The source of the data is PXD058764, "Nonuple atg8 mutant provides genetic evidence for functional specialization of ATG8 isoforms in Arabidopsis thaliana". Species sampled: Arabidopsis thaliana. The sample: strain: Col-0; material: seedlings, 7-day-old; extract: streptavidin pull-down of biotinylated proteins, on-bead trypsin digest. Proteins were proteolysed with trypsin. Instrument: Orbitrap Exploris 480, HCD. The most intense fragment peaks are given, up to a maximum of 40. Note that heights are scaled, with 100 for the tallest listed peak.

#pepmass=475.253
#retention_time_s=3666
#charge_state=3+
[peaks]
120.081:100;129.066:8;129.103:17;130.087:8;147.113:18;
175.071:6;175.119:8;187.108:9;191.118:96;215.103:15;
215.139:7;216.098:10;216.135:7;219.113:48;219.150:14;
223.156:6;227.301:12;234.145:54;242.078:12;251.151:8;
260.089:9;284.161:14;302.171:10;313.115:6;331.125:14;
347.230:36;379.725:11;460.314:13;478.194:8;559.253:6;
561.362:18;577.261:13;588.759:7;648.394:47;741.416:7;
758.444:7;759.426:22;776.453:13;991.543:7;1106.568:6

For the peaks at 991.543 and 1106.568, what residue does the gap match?
Here the gap is 115.025, a match for aspartate (D) with its residue mass of 115.027.

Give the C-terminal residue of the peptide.
Lysine, K.

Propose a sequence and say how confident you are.
1) AFVDSGAQSTIISK (99%)

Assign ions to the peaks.
  120.081 imm(F)
  129.066 int GA
  129.103 y1-H2O
  130.087 y1-NH3
  147.113 y1
  187.108 int VD-CO
  191.118 a2
  215.103 int VD
  215.139 int TI
  216.098 int QS
  216.135 y2-H2O
  219.113 b2
  234.145 y2
  242.078 int DSG-H2O
  260.089 int DSG
  284.161 int STI-H2O
  302.171 int STI
  331.125 int DSGA
  347.230 y3
  379.725 y7-H2O++
  460.314 y4
  559.253 b6-H2O
  561.362 y5
  577.261 b6
  648.394 y6
  758.444 y7-H2O
  759.426 y7-NH3
  776.453 y7
  991.543 y10
  1106.568 y11

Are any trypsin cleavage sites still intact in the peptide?
None were missed.

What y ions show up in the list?
y1, y2, y3, y4, y5, y6, y7, y10 and y11.

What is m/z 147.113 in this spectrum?
The annotation at m/z 147.113 is y1, which stands for the last residue (K), charge 1+.

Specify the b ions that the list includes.
b2 and b6.